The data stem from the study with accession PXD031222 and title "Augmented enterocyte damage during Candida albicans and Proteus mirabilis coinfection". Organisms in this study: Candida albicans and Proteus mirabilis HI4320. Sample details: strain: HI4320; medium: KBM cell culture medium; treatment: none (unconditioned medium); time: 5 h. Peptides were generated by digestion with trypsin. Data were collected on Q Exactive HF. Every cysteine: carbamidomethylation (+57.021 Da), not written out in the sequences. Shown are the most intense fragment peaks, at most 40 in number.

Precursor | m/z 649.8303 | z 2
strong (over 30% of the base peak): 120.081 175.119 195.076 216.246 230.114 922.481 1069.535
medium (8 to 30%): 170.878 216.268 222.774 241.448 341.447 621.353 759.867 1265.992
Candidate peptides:
* TQFTAEWFLR (90%)
Mods: none
Theoretical neutral mass: 1297.6455 Da
Mass error: +0.4 ppm
Backbone bonds with an ion: 4 of 9
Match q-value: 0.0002
From protein: Type VI secretion system-associated protein TagO (PMI0738, B4ET50)
Location: 150-159
Residues whose order the peaks leave open: T1-Q2, T4-E6, W7-L9
Peak annotations: 120.081 imm(F), 175.119 y_1, 230.114 b_2, 621.353 y_4, 922.481 y_7, 1069.535 y_8